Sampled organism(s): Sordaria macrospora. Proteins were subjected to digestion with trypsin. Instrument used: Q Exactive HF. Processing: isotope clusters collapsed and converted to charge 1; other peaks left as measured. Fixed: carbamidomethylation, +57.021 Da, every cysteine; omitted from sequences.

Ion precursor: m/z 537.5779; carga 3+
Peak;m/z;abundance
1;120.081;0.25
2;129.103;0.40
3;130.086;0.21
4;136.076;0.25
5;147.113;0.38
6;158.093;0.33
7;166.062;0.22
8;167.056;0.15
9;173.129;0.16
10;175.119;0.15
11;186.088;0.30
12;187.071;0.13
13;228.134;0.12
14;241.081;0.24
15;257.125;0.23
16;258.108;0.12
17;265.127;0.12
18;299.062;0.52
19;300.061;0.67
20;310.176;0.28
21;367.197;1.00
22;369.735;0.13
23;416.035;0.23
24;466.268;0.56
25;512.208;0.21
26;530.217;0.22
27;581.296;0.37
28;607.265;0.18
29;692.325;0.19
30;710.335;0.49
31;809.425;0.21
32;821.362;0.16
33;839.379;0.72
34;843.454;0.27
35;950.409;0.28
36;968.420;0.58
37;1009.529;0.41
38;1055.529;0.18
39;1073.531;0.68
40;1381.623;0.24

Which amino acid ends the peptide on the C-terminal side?
Lysine (K)

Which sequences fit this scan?
NAAGESLEEEDVGYK (firm, 99%)

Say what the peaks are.
129.10: y1-18 | 130.09: y1-17 | 136.08: imm Y | 147.11: y1 | 158.09: a2 | 186.09: b2 | 187.07: int. GE | 257.13: b3 | 258.11: int. AGE | 310.18: y2 | 367.20: y3 | 466.27: y4 | 512.21: b6-18 | 530.22: b6 | 581.30: y5 | 692.33: y6-18 | 710.34: y6 | 821.36: y7-18 | 839.38: y7 | 950.41: y8-18 | 968.42: y8

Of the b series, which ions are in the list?
b2, b3 and b6.